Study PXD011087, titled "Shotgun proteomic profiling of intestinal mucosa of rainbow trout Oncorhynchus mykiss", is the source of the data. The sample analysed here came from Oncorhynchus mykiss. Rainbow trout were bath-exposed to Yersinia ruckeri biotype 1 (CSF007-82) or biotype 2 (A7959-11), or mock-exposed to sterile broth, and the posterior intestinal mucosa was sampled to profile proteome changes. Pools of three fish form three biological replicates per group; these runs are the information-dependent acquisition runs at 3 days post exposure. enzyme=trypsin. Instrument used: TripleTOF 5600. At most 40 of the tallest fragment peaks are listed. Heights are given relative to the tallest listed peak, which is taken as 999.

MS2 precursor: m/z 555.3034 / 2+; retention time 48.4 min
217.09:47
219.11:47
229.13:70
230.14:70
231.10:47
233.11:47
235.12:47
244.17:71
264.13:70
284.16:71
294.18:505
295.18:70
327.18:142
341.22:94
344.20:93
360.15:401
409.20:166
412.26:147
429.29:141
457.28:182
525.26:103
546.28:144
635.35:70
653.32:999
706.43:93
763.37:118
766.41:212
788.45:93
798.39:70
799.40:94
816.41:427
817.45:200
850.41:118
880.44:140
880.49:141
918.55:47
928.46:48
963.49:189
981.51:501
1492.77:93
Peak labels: 294.18 (y2 +FK) | 409.20 (y3 +D) | 653.32 (y5 +PF) | 766.41 (y6 +I) | 880.44 (y7 +N) | 981.51 (y8 +T) | 230.14 (b2 +KT) | 457.28 (b4 +NI) | 816.41 (b7 +PFD) | 963.49 (b8 +F) | 799.40 (b7-NH3) | 360.15 (PFD internal)
Proposed peptides:
- KTNIPFDFK | 99%
Modified residues: none | Formula: C53H80N12O14 | Precursor error: +0.5 ppm | Cleavages seen: 7 of 8